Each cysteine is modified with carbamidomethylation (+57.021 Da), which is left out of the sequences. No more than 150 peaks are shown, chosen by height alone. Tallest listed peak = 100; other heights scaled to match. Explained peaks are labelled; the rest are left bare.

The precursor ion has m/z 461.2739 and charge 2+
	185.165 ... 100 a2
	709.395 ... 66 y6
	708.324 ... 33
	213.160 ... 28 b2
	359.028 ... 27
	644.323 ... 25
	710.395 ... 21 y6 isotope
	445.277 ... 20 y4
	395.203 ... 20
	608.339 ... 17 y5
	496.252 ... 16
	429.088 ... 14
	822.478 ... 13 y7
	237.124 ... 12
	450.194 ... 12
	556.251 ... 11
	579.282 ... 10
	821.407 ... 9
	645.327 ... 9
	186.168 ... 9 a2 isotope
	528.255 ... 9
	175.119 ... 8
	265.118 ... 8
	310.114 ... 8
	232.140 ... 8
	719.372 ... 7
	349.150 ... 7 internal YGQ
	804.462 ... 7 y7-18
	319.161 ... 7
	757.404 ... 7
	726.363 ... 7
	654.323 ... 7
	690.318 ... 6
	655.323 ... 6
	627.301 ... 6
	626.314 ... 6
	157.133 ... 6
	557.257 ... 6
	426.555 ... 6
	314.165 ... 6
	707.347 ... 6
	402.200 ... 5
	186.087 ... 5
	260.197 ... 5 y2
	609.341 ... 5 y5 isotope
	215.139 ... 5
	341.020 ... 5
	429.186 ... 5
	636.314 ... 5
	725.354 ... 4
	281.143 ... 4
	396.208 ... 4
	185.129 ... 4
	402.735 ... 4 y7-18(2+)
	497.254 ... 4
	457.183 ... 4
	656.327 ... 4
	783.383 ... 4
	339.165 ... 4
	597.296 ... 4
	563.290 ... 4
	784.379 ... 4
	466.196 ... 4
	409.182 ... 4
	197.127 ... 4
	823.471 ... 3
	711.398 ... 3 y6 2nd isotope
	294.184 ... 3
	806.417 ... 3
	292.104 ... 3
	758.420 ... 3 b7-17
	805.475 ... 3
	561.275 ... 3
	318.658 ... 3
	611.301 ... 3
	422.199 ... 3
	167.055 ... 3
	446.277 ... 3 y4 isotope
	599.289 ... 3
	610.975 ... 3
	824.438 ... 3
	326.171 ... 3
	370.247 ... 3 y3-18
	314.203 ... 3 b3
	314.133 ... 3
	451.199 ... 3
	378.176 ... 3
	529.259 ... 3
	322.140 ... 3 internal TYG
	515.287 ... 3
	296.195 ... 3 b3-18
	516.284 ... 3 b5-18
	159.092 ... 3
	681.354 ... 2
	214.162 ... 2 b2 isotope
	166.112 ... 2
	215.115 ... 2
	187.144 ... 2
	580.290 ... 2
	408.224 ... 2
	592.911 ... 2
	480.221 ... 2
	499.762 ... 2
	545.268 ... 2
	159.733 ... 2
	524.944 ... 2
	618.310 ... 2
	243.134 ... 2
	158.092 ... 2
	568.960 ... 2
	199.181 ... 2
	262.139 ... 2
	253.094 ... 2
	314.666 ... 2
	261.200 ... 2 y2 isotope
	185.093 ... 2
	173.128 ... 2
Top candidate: VLTYGQIK, near certain
Mods: none | Share of listed intensity explained: 39% | Backbone bonds with an ion: 5 of 7 | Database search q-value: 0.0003 | Source protein: Exopolyphosphatase (ppx, O67040) | Residues: 235-242 | Protein's organism: Aquifex aeolicus | Order taken from the database: G5-Q6, I7-K8
Another precursor seems to contribute: VGDHFVAGTTYGR/3 at m/z 460.56, with y1 175.119, y2 232.140, y3 395.203, b4 409.182, y4 496.252, b5 556.251, y5 597.296, y6 654.323, b6 655.323, y7 725.354, b8 783.383

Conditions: Species: Aquifex aeolicus. The sample: strain: VF5; material: cells; medium: SME mineral medium with H2/CO2 and thiosulfate; time: late exponential phase; extract: soluble fraction. The proteins underwent trypsin digestion. The instrument in this experiment was Q Exactive; ions were fragmented by HCD.